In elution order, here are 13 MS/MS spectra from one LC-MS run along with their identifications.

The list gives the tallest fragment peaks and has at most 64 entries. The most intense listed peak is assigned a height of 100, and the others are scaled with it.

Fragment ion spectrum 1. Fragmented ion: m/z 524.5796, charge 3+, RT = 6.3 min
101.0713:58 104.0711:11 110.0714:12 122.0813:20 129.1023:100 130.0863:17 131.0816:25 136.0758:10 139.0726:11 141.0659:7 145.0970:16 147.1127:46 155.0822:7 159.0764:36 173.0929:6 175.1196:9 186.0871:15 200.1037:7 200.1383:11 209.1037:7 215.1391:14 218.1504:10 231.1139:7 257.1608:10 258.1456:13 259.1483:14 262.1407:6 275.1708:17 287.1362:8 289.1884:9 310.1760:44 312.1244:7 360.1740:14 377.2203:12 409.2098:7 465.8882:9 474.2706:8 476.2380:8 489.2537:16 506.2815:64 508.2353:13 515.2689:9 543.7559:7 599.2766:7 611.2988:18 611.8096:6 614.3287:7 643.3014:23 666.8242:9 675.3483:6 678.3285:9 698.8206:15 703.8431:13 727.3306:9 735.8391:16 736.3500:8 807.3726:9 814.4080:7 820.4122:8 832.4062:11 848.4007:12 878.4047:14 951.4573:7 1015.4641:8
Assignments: 147.1127 (y1 +K), 218.1504 (y2 +A), 289.1884 (y3 +A), 145.0970 (y3^2), 474.2706 (y5 +GQ), 678.3285 (y7 +GM(ox)), 807.3726 (y8 +E), 878.4047 (y9 +A), 1015.4641 (y10 +H), 508.2353 (y10^2), 543.7559 (y11^2 +A), 643.3014 (y13^2 +AQ), 735.8391 (y15^2 +GQ), 159.0764 (b2 +TG), 287.1362 (b3 +Q), 129.1023 (y1-H2O), 130.0863 (y1-NH3), 200.1383 (y2-H2O), 614.3287 (y7-CH4SO), 814.4080 (y9-CH4SO), 476.2380 (y10-CH4SO^2), 599.2766 (y12-NH3^2), 611.2988 (y13-CH4SO^2), 698.8206 (y14-NH3^2), 703.8431 (y15-CH4SO^2), 727.3306 (y15-NH3^2), 141.0659 (b2-H2O), 131.0816 (a2), 101.0713 (immonium Q), 110.0714 (immonium H)
Peptide: TGQAQAHAEGM(ox)GQAAK [0.99]
Modified residues: oxidation on M11; Monoisotopic mass: 1570.7158 Da

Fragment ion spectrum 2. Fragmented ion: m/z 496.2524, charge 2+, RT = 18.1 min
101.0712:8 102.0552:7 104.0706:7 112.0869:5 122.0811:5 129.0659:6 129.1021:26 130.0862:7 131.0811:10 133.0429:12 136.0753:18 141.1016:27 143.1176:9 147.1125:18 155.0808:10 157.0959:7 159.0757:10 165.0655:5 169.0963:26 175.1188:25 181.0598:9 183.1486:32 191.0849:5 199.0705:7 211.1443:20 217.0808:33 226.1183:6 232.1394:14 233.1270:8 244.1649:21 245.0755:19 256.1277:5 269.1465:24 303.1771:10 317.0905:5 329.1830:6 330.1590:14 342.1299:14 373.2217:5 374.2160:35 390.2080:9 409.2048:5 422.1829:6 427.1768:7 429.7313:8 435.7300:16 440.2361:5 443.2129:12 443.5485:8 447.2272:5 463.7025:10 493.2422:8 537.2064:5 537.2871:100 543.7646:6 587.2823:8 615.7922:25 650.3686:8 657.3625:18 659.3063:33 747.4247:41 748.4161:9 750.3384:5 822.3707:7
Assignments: 175.1188 (y1 +R), 303.1771 (y2 +Q), 440.2361 (y3 +H), 537.2871 (y4 +P), 269.1465 (y4^2), 650.3686 (y5 +L), 747.4247 (y6 +P), 374.2160 (y6^2), 245.0755 (b2 +DE), 342.1299 (b3 +P), 429.7313 (y7-H2O^2), 217.0808 (a2), 101.0712 (immonium Q), 102.0552 (immonium E), 112.0869 (immonium R-NH3)
Peptide: DEPLPHQR [0.99]
Modified residues: none; Monoisotopic mass: 990.4883 Da

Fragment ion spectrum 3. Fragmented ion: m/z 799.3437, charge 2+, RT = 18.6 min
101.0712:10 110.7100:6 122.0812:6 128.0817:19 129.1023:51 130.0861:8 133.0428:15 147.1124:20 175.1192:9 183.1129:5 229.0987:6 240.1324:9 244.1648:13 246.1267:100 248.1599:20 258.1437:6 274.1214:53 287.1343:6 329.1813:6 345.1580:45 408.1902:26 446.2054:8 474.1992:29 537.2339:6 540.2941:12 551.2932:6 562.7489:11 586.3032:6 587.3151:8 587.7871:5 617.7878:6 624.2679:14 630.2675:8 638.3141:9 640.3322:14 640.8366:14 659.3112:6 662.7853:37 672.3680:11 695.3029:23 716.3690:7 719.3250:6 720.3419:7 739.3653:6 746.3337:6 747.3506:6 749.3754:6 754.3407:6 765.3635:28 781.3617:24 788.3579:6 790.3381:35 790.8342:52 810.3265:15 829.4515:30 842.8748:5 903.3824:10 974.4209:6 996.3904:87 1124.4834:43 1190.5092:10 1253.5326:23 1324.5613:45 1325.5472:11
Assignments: 147.1124 (y1 +K), 248.1599 (y2 +T), 408.1902 (y3 +C(cam)), 537.2339 (y4 +E), 624.2679 (y5 +S), 695.3029 (y6 +A), 810.3265 (y7 +D), 996.3904 (y9 +GE), 1124.4834 (y10 +K), 562.7489 (y10^2), 1253.5326 (y11 +E), 1324.5613 (y12 +A), 662.7853 (y12^2), 719.3250 (y13^2 +I), 274.1214 (b2 +C(cam)I), 345.1580 (b3 +A), 474.1992 (b4 +E), 659.3112 (b6 +KG), 788.3579 (b7 +E), 903.3824 (b8 +D), 974.4209 (b9 +A), 129.1023 (y1-H2O), 130.0861 (y1-NH3), 133.0428 (a1), 246.1267 (a2), 446.2054 (a4), 790.3381 (parent-H2O^2), 790.8342 (parent-NH3^2), 240.1324 (internal EK-H2O), 258.1437 (internal EK), 329.1813 (internal AEK)
Peptide: C(cam)IAEKGEDASEC(cam)TK [0.99]
Modified residues: carbamidomethylation on C1 and carbamidomethylation on C12; Monoisotopic mass: 1596.6760 Da

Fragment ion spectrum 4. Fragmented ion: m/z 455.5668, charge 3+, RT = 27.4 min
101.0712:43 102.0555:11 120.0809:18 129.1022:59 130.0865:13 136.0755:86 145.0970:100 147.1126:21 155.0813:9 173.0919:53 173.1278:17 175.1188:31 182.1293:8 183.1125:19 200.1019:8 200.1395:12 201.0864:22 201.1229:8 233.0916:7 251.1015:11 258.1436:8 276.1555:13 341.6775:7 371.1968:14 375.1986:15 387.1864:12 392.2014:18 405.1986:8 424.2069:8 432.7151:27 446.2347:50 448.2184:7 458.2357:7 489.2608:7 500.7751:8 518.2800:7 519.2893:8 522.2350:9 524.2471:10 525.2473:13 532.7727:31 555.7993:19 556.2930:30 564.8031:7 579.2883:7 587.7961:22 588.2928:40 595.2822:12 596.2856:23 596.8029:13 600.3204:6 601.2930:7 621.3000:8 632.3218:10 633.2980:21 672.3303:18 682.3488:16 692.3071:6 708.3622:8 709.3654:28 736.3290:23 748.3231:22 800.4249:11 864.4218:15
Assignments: 175.1188 (y1 +R), 375.1986 (y3 +AE), 522.2350 (y4 +M(ox)), 621.3000 (y5 +V), 736.3290 (y6 +D), 864.4218 (y7 +K), 432.7151 (y7^2), 489.2608 (y8^2 +I), 532.7727 (y9^2 +S), 596.8029 (y10^2 +Q), 632.3218 (y11^2 +A), 173.0919 (b2 +TA), 458.2357 (y4-CH4SO), 672.3303 (y6-CH4SO), 800.4249 (y7-CH4SO), 424.2069 (y7-NH3^2), 500.7751 (y9-CH4SO^2), 564.8031 (y10-CH4SO^2), 587.7961 (y10-H2O^2), 588.2928 (y10-NH3^2), 600.3204 (y11-CH4SO^2), 155.0813 (b2-H2O), 145.0970 (a2), 101.0712 (immonium Q), 102.0555 (immonium E)
Peptide: TAQSIKDVM(ox)AER [0.99]
Modified residues: oxidation on M9; Monoisotopic mass: 1363.6766 Da

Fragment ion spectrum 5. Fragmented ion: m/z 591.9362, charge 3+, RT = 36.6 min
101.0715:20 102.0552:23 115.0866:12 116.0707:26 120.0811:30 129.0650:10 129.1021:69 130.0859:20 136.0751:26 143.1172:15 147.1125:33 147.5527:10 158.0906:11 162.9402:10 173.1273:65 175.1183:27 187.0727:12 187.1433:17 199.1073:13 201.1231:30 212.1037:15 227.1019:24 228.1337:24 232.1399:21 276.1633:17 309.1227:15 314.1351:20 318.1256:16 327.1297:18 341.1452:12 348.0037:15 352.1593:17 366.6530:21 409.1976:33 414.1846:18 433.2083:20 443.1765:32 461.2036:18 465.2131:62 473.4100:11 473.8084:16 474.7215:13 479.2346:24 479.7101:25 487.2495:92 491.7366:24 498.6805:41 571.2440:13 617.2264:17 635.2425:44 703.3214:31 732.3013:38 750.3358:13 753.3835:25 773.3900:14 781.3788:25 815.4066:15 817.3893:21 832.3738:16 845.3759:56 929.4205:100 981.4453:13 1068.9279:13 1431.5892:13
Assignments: 147.1125 (y1 +K), 487.2495 (y4 +PNE), 703.3214 (y6 +TD), 832.3738 (y7 +E), 929.4205 (y8 +P), 465.2131 (y8^2), 635.2425 (b5), 318.1256 (b5^2), 732.3013 (b6 +P), 366.6530 (b6^2), 845.3759 (b7 +L), 129.1021 (y1-H2O), 130.0859 (y1-NH3), 571.2440 (b5-CH4SO), 617.2264 (b5-H2O), 309.1227 (b5-H2O^2), 781.3788 (b7-CH4SO), 414.1846 (b7-H2O^2), 817.3893 (a7), 314.1351 (internal TDP), 327.1297 (internal DPN), 341.1452 (internal PNE), 443.1765 (internal PETD), 102.0552 (immonium E)
Peptide: SM(ox)REDPLPETDPNEK [0.99]
Modified residues: oxidation on M2; Monoisotopic mass: 1772.7887 Da

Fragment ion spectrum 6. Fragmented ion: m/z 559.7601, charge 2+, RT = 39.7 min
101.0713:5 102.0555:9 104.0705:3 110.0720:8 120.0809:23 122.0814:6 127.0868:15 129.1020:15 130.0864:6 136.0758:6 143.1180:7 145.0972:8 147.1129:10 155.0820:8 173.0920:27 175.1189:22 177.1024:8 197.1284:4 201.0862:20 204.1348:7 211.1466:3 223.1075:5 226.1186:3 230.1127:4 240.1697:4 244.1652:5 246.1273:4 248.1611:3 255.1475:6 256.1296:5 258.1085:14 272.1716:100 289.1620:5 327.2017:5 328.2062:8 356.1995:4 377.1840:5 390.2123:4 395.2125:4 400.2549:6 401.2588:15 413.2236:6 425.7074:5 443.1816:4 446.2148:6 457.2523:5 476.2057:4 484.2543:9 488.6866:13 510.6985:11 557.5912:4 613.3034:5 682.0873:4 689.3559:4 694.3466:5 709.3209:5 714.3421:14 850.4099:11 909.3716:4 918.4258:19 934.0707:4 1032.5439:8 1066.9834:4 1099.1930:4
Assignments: 175.1189 (y1 +R), 272.1716 (y2 +P), 484.2543 (y4 +PD), 613.3034 (y5 +E), 714.3421 (y6 +T), 918.4258 (y8 +GF), 201.0862 (b2 +AE), 258.1085 (b3 +G), 255.1475 (y2-NH3), 173.0920 (a2), 230.1127 (a3), 102.0555 (immonium E), 120.0809 (immonium F)
Peptide: AEGFTEPDPR [0.99]
Modified residues: none; Monoisotopic mass: 1117.5040 Da

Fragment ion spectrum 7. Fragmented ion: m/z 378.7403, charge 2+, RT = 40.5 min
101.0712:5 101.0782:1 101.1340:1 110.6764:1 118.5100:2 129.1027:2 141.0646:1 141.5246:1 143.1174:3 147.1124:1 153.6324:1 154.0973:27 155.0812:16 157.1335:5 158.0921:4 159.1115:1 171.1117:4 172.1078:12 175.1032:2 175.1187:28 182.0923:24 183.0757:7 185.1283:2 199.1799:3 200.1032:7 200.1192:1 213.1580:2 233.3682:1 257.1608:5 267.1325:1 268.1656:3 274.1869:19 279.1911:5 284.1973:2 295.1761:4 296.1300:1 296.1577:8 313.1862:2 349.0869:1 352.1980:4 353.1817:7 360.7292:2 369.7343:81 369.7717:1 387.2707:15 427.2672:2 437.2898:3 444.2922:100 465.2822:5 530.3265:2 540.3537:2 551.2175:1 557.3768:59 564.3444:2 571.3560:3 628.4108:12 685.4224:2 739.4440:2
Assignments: 175.1187 (y1 +R), 274.1869 (y2 +V), 387.2707 (y3 +L), 444.2922 (y4 +G), 557.3768 (y5 +L), 279.1911 (y5^2), 628.4108 (y6 +A), 200.1032 (b2 +QA), 313.1862 (b3 +L), 158.0921 (y1-NH3), 257.1608 (y2-NH3), 427.2672 (y4-NH3), 540.3537 (y5-NH3), 182.0923 (b2-H2O), 183.0757 (b2-NH3), 295.1761 (b3-H2O), 296.1577 (b3-NH3), 352.1980 (b4-H2O), 353.1817 (b4-NH3), 465.2822 (b5-H2O), 564.3444 (b6-H2O), 101.0712 (a1), 172.1078 (a2), 369.7343 (parent-H2O^2), 143.1174 (internal LG-CO), 157.1335 (internal AL-CO), 171.1117 (internal LG), 185.1283 (internal AL), 213.1580 (internal LV), 284.1973 (internal LGL)
Peptide: QALGLVR [0.99]
Modified residues: none; Monoisotopic mass: 755.4654 Da

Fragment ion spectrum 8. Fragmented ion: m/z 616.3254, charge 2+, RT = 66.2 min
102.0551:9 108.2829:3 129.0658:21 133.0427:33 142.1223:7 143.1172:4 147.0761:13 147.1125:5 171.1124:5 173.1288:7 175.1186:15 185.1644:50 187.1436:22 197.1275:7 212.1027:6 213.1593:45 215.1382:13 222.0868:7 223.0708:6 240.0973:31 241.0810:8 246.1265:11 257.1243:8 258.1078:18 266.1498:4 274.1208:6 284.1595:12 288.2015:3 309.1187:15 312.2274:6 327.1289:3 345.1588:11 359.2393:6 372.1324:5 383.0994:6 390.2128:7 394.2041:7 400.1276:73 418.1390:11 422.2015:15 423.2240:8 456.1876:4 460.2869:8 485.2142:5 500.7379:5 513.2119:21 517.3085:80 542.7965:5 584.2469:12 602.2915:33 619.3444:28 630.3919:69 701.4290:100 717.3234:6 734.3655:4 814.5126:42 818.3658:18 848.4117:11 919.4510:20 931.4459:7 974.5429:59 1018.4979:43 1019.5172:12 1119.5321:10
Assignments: 175.1186 (y1 +R), 288.2015 (y2 +L), 359.2393 (y3 +A), 460.2869 (y4 +T), 517.3085 (y5 +G), 630.3919 (y6 +L), 701.4290 (y7 +A), 814.5126 (y8 +L), 974.5429 (y9 +C(cam)), 258.1078 (b2 +EQ), 418.1390 (b3 +C(cam)), 542.7965 (y10-H2O^2), 240.0973 (b2-H2O), 241.0810 (b2-NH3), 400.1276 (b3-H2O), 513.2119 (b4-H2O), 584.2469 (b5-H2O), 102.0551 (a1), 143.1172 (internal LG-CO), 171.1124 (internal LG), 246.1265 (internal C(cam)L-CO), 274.1208 (internal C(cam)L), 345.1588 (internal C(cam)LA), 133.0427 (immonium C(cam))
Peptide: EQC(cam)LALGTALR [0.99]
Modified residues: carbamidomethylation on C3; Monoisotopic mass: 1230.6391 Da
Probably co-isolated: ITSITDPDGWK/2 at m/z 616.81, with 147.1125 (y1), 215.1382 (b2), 390.2128 (y3), 602.2915 (y5), 717.3234 (y6), 818.3658 (y7), 931.4459 (y8), 1119.5321 (y10)

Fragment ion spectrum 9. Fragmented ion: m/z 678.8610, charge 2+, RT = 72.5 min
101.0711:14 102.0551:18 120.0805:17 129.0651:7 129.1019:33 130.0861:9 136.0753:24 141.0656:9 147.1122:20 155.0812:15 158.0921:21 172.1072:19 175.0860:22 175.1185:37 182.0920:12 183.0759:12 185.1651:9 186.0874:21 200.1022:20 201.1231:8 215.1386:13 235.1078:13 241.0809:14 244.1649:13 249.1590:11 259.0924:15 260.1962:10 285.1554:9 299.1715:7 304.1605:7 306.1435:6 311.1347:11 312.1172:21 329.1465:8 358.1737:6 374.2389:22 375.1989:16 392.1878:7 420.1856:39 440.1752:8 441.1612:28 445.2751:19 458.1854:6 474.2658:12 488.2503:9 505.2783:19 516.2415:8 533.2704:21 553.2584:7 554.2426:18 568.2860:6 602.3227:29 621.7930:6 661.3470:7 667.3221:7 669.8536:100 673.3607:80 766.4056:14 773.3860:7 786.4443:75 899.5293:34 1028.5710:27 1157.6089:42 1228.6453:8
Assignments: 175.1185 (y1 +R), 304.1605 (y2 +E), 375.1989 (y3 +A), 474.2658 (y4 +V), 602.3227 (y5 +Q), 673.3607 (y6 +A), 786.4443 (y7 +L), 899.5293 (y8 +L), 1028.5710 (y9 +E), 1157.6089 (y10 +E), 1228.6453 (y11 +A), 200.1022 (b2 +QA), 329.1465 (b3 +E), 458.1854 (b4 +E), 158.0921 (y1-NH3), 358.1737 (y3-NH3), 182.0920 (b2-H2O), 183.0759 (b2-NH3), 311.1347 (b3-H2O), 312.1172 (b3-NH3), 440.1752 (b4-H2O), 441.1612 (b4-NH3), 553.2584 (b5-H2O), 554.2426 (b5-NH3), 667.3221 (b6-NH3), 101.0711 (a1), 172.1072 (a2), 669.8536 (parent-H2O^2), 241.0809 (internal EE-H2O), 259.0924 (internal EE), 299.1715 (internal AQV), 102.0551 (immonium E)
Peptide: QAEELLAQVAER [0.99]
Modified residues: none; Monoisotopic mass: 1355.7045 Da

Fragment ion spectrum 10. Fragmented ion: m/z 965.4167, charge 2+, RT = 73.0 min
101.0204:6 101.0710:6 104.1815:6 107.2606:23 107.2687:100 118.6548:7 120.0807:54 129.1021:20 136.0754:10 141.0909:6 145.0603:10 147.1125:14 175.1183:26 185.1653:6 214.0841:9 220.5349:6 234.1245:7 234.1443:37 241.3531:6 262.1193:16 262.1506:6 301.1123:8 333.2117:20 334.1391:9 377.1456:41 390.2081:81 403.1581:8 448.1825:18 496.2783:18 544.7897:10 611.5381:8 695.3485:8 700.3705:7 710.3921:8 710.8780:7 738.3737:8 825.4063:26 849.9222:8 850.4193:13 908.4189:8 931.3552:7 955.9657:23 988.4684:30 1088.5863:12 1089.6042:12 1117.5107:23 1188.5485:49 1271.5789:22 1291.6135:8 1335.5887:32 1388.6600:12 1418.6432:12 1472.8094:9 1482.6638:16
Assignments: 147.1125 (y1 +K), 234.1443 (y2 +S), 333.2117 (y3 +V), 496.2783 (y4 +Y), 738.3737 (y6 +NQ), 825.4063 (y7 +S), 988.4684 (y8 +Y), 1117.5107 (y9 +E), 1188.5485 (y10 +A), 1335.5887 (y11 +M(ox)), 1482.6638 (y12 +F), 262.1193 (b2 +FN), 377.1456 (b3 +D), 448.1825 (b4 +A), 129.1021 (y1-H2O), 234.1245 (a2), 301.1123 (internal NDA), 334.1391 (internal DAF), 101.0710 (immonium Q), 120.0807 (immonium F), 136.0754 (immonium Y)
Peptide: FNDAFM(ox)AEYSNQYVSK [0.99]
Modified residues: oxidation on M6; Monoisotopic mass: 1928.8251 Da

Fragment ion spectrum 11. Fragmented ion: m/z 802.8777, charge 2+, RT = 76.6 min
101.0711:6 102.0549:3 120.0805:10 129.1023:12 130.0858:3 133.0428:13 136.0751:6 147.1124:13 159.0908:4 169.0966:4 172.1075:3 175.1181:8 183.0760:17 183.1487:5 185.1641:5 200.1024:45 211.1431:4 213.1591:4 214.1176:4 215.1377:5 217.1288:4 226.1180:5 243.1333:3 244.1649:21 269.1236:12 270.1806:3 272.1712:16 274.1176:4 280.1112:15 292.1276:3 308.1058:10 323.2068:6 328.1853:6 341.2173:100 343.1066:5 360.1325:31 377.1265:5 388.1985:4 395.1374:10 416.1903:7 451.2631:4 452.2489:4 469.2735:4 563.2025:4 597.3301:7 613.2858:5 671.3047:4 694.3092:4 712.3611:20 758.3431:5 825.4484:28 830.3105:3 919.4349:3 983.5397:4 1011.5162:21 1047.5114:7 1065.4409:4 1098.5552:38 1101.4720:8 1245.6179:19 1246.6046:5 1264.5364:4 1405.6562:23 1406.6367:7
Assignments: 147.1124 (y1 +K), 244.1649 (y2 +P), 341.2173 (y3 +P), 469.2735 (y4 +Q), 597.3301 (y5 +Q), 712.3611 (y6 +D), 825.4484 (y7 +L), 1011.5162 (y8 +W), 1098.5552 (y9 +S), 1245.6179 (y10 +F), 1405.6562 (y11 +C(cam)), 200.1024 (b2 +AQ), 360.1325 (b3 +C(cam)), 1264.5364 (b10), 129.1023 (y1-H2O), 130.0858 (y1-NH3), 323.2068 (y3-H2O), 451.2631 (y4-H2O), 452.2489 (y4-NH3), 183.0760 (b2-NH3), 343.1066 (b3-NH3), 172.1075 (a2), 226.1180 (internal QP), 274.1176 (internal SW), 280.1112 (internal C(cam)F-CO), 308.1058 (internal C(cam)F), 377.1265 (internal C(cam)FS-H2O), 395.1374 (internal C(cam)FS), 101.0711 (immonium Q), 120.0805 (immonium F), 133.0428 (immonium C(cam)), 159.0908 (immonium W)
Peptide: AQC(cam)FSWLDQQPPK [0.99]
Modified residues: carbamidomethylation on C3; Monoisotopic mass: 1603.7453 Da

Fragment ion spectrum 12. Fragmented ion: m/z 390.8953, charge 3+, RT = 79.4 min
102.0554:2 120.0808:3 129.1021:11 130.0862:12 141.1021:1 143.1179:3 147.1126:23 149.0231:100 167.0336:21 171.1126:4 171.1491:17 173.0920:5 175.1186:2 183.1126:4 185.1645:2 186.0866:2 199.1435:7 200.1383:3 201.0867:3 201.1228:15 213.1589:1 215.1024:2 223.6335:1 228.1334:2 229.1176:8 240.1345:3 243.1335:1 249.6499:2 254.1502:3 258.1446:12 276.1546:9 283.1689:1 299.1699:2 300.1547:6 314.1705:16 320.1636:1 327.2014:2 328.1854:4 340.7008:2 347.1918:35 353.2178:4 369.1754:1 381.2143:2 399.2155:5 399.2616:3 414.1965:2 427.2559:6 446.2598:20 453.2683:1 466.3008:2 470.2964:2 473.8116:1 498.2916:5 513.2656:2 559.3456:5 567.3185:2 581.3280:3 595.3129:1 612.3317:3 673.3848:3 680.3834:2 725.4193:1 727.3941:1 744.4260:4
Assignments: 147.1126 (y1 +K), 276.1546 (y2 +E), 347.1918 (y3 +A), 446.2598 (y4 +V), 223.6335 (y4^2), 559.3456 (y5 +L), 673.3848 (y6 +N), 744.4260 (y7 +A), 199.1435 (b2 +VV), 314.1705 (b3 +D), 427.2559 (b4 +L), 498.2916 (b5 +A), 612.3317 (b6 +N), 725.4193 (b7 +L), 129.1021 (y1-H2O), 130.0862 (y1-NH3), 258.1446 (y2-H2O), 727.3941 (y7-NH3), 595.3129 (b6-NH3), 171.1491 (a2), 399.2616 (a4), 470.2964 (a5), 143.1179 (internal VA-CO), 171.1126 (internal VA), 173.0920 (internal AE-CO), 185.1645 (internal LV-CO), 186.0866 (internal AN), 200.1383 (internal NL-CO), 201.0867 (internal AE), 201.1228 (internal DL-CO), 213.1589 (internal LV), 215.1024 (internal VD), 228.1334 (internal NL), 229.1176 (internal DL), 299.1699 (internal LAN), 300.1547 (internal DLA), 327.2014 (internal NLV), 328.1854 (internal VDL), 414.1965 (internal DLAN), 102.0554 (immonium E)
Peptide: VVDLANLVAEK [0.99]
Modified residues: none; Monoisotopic mass: 1169.6656 Da

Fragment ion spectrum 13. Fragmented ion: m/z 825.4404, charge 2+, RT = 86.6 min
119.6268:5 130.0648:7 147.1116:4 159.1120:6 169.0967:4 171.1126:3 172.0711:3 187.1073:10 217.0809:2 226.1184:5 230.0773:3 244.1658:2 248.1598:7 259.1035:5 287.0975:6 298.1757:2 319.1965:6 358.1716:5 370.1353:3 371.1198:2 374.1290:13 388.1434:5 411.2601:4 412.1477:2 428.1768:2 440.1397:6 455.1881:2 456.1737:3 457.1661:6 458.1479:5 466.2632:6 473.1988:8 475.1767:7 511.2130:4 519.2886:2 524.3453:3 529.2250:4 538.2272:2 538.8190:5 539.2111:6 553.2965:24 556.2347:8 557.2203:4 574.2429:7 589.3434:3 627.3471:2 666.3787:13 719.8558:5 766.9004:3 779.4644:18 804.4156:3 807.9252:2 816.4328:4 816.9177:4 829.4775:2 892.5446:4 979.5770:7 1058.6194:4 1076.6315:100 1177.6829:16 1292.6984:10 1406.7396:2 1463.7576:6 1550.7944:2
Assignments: 147.1116 (y1 +K), 248.1598 (y2 +T), 319.1965 (y3 +A), 466.2632 (y4 +F), 553.2965 (y5 +S), 666.3787 (y6 +I), 779.4644 (y7 +L), 892.5446 (y8 +I), 979.5770 (y9 +S), 1076.6315 (y10 +P), 538.8190 (y10^2), 1177.6829 (y11 +T), 589.3434 (y11^2), 1292.6984 (y12 +D), 1406.7396 (y13 +N), 1463.7576 (y14 +G), 1550.7944 (y15 +S), 187.1073 (b2 +VS), 358.1716 (b4 +GN), 473.1988 (b5 +D), 574.2429 (b6 +T), 1058.6194 (y10-H2O), 766.9004 (y15-H2O^2), 169.0967 (b2-H2O), 226.1184 (b3-H2O), 455.1881 (b5-H2O), 456.1737 (b5-NH3), 556.2347 (b6-H2O), 557.2203 (b6-NH3), 159.1120 (a2), 816.4328 (parent-H2O^2), 816.9177 (parent-NH3^2), 172.0711 (internal GN), 217.0809 (internal DT), 230.0773 (internal ND), 259.1035 (internal SGN), 287.0975 (internal GND), 298.1757 (internal PSI), 374.1290 (internal SGND), 388.1434 (internal GNDT), 411.2601 (internal PSIL), 428.1768 (internal NDTP), 524.3453 (internal PSILI)
Peptide: VSGNDTPSILISFATK [0.99]
Modified residues: none; Monoisotopic mass: 1648.8672 Da

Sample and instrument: Sample source (organism): Marchantia polymorpha. Digest: trypsin. Recorded with HCD fragmentation (instrument: Q Exactive Plus).